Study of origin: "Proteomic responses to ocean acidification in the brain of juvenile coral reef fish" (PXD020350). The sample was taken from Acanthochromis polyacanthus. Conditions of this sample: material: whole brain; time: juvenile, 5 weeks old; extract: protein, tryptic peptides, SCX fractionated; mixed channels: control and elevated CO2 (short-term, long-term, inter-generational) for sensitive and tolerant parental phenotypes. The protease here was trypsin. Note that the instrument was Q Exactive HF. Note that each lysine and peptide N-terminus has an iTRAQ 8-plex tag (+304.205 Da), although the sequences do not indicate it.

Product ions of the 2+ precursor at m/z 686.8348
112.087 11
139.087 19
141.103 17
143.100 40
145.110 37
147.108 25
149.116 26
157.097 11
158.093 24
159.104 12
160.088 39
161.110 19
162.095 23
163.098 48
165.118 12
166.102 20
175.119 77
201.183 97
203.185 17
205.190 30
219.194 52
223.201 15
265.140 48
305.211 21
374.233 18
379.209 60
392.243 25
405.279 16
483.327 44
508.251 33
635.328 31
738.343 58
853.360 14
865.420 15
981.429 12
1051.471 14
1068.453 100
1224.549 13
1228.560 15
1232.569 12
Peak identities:
y1	175.12
y3	379.21
y4	508.25
y6	738.34
y7	853.36
y8	981.43
b1	392.24
b3	635.33
b5	865.42
b7	1051.47
y1-NH3	158.09
imm(R-NH3)	112.09
whole tag	305.21
Call: SQDTEEGFR
Probability: 99%
Not ruled out: n/a
Bonds covered: 7 of 8 | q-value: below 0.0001 | Observed mass: 1371.655 Da